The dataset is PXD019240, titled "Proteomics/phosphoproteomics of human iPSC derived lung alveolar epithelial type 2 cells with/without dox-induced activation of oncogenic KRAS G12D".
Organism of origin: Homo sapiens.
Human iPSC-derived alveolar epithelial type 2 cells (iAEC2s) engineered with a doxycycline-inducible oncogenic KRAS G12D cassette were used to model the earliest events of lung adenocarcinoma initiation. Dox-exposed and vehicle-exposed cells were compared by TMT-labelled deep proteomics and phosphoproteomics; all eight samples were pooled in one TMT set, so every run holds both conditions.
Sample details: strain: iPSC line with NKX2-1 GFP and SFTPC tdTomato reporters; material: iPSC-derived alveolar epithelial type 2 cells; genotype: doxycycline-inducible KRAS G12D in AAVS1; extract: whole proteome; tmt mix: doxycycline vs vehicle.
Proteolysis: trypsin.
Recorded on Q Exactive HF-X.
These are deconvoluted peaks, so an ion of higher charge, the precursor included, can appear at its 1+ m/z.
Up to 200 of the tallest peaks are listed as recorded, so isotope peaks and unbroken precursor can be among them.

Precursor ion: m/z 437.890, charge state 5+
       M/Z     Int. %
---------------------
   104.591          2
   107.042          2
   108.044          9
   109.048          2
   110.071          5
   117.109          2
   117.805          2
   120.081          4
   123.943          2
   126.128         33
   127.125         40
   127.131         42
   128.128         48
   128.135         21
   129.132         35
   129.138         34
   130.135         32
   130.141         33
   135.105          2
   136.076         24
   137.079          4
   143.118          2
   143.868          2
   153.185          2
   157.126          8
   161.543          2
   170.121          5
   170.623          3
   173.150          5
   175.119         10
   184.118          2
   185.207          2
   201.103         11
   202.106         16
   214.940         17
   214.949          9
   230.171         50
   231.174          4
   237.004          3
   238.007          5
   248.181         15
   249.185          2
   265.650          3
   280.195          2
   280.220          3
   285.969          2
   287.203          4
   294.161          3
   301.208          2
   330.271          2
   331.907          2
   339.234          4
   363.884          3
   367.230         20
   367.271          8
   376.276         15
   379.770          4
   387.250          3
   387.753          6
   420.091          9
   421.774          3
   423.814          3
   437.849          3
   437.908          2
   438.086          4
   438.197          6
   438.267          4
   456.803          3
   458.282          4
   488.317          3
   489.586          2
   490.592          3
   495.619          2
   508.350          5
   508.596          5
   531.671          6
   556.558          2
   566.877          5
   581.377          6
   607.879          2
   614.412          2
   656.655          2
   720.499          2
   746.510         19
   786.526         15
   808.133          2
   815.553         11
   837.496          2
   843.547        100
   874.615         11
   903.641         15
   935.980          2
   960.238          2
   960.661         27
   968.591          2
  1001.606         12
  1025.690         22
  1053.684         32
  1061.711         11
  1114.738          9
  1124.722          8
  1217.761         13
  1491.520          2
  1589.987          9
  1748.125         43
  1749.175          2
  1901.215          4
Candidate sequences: {"[TMT6plex]-AAGK[TMT6plex]GPLATGGIK[TMT6plex]K[TMT6plex]": "99%"}
Chemical formula: C88[13C]16H181N21[15N]4O24
Calculated monoisotopic mass: 2184.4129 Da
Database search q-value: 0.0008
Residues whose order the peaks leave open: A2-K4, P6-L7
Assignments:
376.28: y1
367.27: y2²⁺
423.81: y3²⁺
903.64: y4
960.66: y5
1061.71: y6
566.88: y7²⁺
301.21: b1
786.53: b4
843.55: b5
1053.68: b7
1124.72: b8
1114.74: y7-H2O
614.41: y8-H2O²⁺
815.55: a5
1025.69: a7
230.17: intact tag
126.13: reporter ion
127.13: reporter ion
127.13: reporter ion
128.13: reporter ion
128.14: reporter ion
129.13: reporter ion
129.14: reporter ion
130.14: reporter ion
130.14: reporter ion
231.17: intact tag M+1